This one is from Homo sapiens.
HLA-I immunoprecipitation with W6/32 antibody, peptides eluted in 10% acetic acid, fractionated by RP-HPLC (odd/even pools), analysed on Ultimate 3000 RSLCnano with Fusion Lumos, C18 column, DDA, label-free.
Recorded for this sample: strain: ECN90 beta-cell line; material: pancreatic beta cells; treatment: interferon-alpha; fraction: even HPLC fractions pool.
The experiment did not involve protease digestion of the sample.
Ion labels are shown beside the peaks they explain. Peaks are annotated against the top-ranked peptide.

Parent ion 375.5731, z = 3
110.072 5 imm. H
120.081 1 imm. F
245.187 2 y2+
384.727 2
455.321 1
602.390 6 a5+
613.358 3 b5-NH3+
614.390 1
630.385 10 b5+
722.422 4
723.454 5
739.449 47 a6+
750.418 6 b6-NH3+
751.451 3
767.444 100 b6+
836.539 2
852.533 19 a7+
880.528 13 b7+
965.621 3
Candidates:
#1 RRGIFHIIL - 90%
Modifications: none | Monoisotopic mass: 1123.6978 Da | Precursor error: -0.3 ppm | Explained intensity: 91% | Source protein: Nucleolar pre-ribosomal-associated protein 1 (URB1, O60287) | Precursor neutral mass: 1123.697 Da | Order not fixed by the main ion series: R1-F5